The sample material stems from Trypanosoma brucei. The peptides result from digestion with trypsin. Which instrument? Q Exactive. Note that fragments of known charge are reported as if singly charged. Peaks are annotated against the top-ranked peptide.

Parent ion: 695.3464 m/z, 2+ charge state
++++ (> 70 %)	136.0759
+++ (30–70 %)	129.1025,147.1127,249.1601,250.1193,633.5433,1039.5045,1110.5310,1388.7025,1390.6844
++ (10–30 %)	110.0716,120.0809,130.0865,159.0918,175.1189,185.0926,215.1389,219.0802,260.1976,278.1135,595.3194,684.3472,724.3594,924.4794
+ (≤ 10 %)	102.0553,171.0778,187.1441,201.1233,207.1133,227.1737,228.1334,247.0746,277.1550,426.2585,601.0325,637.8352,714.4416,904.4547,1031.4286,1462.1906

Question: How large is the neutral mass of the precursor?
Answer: The neutral mass is 1388.678 Da, from (m/z − 1.00728) × 2.

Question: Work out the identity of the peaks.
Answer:
* 102.0553 = E immonium
* 110.0716 = H immonium
* 129.1025 = y1-H2O
* 130.0865 = y1-NH3
* 136.0759 = Y immonium
* 147.1127 = y1
* 219.0802 = a2
* 247.0746 = b2
* 260.1976 = y2
* 426.2585 = y7++
* 637.8352 = y10++
* 714.4416 = y6
* 1031.4286 = b8

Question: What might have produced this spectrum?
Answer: DMYEHLQNVLK (99%)

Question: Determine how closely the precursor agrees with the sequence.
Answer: Against the calculated m/z of 695.3452, the error is +1.7 ppm.